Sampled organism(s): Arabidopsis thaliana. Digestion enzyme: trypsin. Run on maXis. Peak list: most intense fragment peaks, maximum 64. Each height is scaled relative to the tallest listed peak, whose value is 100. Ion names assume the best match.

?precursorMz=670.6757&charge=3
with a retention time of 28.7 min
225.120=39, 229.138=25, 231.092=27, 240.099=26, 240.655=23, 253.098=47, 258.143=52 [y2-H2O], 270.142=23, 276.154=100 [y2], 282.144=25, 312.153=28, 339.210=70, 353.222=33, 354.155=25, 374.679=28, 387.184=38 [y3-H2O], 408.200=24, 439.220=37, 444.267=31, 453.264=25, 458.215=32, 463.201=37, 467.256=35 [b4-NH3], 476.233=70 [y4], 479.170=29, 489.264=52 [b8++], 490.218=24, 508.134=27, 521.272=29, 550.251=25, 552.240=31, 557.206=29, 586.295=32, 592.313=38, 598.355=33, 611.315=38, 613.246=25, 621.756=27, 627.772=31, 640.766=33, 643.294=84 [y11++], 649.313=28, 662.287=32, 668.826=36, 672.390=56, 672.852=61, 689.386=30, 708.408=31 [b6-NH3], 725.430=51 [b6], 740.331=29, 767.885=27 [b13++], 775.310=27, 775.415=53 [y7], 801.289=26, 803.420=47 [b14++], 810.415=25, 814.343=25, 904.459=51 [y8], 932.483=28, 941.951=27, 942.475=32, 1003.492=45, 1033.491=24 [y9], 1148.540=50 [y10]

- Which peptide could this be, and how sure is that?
  KVQQLQHDEESLVAEEK
Confidence in the match: 0.99

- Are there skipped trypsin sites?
  Yes, 1: after K1.

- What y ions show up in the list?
  y2, y4, y7, y8, y9, y10 and y11.

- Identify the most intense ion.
  m/z 276.154, ion y2, the last 2 residues (EK), charge 1+.